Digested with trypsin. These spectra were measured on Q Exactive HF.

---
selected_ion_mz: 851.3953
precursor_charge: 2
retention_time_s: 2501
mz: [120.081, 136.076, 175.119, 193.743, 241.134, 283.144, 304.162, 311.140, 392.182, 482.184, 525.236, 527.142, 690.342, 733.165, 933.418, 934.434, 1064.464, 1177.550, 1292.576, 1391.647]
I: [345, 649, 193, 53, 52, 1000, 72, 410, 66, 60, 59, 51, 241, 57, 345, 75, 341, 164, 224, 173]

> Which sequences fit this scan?
1) YFVDLMNESLGEER - secure

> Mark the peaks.
imm F (120.081) | imm Y (136.076) | y1 (175.119) | a2 (283.144) | y2 (304.162) | b2 (311.140) | b4 (525.236) | y6 (690.342) | y8 (933.418) | y9 (1064.464) | y10 (1177.550) | y11 (1292.576) | y12 (1391.647)